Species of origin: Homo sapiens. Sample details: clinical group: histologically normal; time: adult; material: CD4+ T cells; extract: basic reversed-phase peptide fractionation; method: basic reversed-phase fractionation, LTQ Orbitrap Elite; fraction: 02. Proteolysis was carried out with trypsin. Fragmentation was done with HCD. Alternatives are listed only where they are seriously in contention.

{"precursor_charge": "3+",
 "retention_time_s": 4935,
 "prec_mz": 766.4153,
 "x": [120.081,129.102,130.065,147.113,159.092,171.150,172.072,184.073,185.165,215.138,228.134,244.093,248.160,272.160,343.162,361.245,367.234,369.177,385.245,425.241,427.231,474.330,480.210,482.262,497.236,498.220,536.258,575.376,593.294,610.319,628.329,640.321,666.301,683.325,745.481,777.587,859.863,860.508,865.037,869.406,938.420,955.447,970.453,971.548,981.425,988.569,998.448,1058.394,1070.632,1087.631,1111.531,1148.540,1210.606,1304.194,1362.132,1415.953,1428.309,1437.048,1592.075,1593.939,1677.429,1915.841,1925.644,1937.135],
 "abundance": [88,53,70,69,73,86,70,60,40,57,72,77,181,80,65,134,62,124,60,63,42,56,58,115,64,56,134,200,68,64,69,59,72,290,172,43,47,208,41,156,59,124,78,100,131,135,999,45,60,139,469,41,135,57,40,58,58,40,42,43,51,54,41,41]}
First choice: [+43.0058]-QLNHFWEIVVQDGITLITK
Match probability: 99%
Alternatives: none found
Chemical formula: C106H165N27O30; Theoretical neutral mass: 2296.2216 Da; Precursor mass error: +1.1 ppm; Bonds covered: 15 of 18; Observed mass: 2296.224 Da
Labelled peaks:
120.081: imm(F)
129.102: y1-H2O
147.113: y1
159.092: imm(W)
172.072: b1
215.138: int IT
228.134: int LN
244.093: int QD
248.160: y2
272.160: int GIT
343.162: int VQD
361.245: y3
385.245: int GITL
474.330: y4
536.258: b4
575.376: y5
666.301: b5-NH3
683.325: b5
745.481: y7
860.508: y8
869.406: b6
970.453: a7
971.548: y9-NH3
981.425: b7-NH3
988.569: y9
998.448: b7
1087.631: y10
1111.531: b8
1210.606: b9